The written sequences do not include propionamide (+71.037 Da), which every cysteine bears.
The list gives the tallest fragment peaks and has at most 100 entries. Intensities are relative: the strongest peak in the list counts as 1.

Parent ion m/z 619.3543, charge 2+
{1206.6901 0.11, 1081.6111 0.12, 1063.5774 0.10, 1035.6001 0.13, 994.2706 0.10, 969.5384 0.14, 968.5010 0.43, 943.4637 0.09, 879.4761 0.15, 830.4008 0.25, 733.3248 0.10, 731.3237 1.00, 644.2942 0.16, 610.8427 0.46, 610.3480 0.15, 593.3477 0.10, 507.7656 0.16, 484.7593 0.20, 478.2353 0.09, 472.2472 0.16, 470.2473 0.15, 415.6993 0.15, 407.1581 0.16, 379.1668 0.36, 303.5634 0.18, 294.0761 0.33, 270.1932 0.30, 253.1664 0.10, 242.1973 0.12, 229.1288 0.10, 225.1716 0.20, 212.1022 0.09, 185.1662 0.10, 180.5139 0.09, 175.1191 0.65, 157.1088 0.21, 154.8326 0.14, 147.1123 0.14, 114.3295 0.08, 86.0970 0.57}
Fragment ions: y1 = 175.1191, y10 = 968.5010, y10^2 = 484.7593, y11 = 1081.6111, b2 = 270.1932, b5 = 593.3477, b9 = 879.4761, b11 = 1063.5774, y1-H2O = 157.1088, y2-NH3 = 229.1288, b2-NH3 = 253.1664, a2 = 242.1973, a11 = 1035.6001, precursor-H2O^2 = 610.3480, precursor-NH3^2 = 610.8427, Imm-L/I = 86.0970
Ranking:
  RIPPEGSAALAR - 0.90
PTMs: none
Calculated monoisotopic mass: 1236.6939 Da
Precursor mass error: +0.1 ppm
Measured neutral mass: 1236.694 Da

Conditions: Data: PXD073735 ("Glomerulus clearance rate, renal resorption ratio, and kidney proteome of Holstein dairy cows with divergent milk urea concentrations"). Source organism: Bos taurus. Experimental condition: strain: German Holstein; material: kidney cortex and medulla; medium: total mixed ration, 15% crude protein. Cleavage enzyme: trypsin. Instrument for these spectra: Q Exactive HF.